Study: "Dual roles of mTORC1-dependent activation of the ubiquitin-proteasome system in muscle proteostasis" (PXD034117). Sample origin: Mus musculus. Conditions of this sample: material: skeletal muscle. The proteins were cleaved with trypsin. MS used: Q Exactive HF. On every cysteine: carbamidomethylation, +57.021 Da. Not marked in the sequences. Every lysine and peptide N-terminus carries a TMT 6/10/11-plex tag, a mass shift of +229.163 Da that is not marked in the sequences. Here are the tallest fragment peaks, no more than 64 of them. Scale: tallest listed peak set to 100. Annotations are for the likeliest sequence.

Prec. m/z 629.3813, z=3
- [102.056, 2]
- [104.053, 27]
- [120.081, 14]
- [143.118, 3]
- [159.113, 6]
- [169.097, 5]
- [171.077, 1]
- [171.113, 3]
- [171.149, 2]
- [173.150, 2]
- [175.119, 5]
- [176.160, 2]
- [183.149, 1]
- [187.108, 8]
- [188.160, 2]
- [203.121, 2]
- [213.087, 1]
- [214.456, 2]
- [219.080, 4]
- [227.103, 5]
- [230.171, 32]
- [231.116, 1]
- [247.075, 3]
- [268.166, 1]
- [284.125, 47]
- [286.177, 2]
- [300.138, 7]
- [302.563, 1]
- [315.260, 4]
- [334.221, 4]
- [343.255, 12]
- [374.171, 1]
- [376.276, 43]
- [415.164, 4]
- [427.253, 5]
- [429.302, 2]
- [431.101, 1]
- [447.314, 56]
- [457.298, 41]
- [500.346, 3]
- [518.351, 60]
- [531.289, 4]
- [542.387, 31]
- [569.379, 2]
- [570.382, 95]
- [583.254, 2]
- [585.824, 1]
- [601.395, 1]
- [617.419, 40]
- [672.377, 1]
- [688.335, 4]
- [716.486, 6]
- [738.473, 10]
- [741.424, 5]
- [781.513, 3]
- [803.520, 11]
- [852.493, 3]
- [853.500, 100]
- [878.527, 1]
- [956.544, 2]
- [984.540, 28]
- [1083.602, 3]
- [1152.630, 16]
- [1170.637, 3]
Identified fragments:
| m/z | ion |
|---|---|
| 376.276 | y1 |
| 447.314 | y2 |
| 518.351 | y3 |
| 617.419 | y4 |
| 716.486 | y5 |
| 803.520 | y6 |
| 343.255 | b1 |
| 457.298 | b2 |
| 570.382 | b3 |
| 738.473 | b5 |
| 853.500 | b6 |
| 984.540 | b7 |
| 1083.602 | b8 |
| 1170.637 | b9 |
| 1152.630 | b9-H2O |
| 315.260 | a1 |
| 429.302 | a2 |
| 542.387 | a3 |
| 956.544 | a7 |
| 143.118 | internal VA-CO |
| 159.113 | internal VS-CO |
| 169.097 | internal PA |
| 171.113 | internal VA |
| 187.108 | internal VS |
| 203.121 | internal MV-CO |
| 219.080 | internal DM-CO |
| 231.116 | internal MV |
| 247.075 | internal DM |
| 268.166 | internal VSV-H2O |
| 284.125 | internal PAD |
| 286.177 | internal VSV |
| 415.164 | internal PADM |
| 104.053 | Imm-M |
| 230.171 | whole tag |
Putative peptide: INIPADMVSVVAAK - 99%
PTMs: only the fixed ones | Chemical formula: C79[13C]8H150N18[15N]2O23S | Precursor error: +5.7 ppm | Cleavages seen: 12 of 13 | Source protein: Nebulin (Neb, A0A571BF58) | Organism: Mus musculus | Neutral mass: 1885.122 Da | Order taken from the database: P4-A5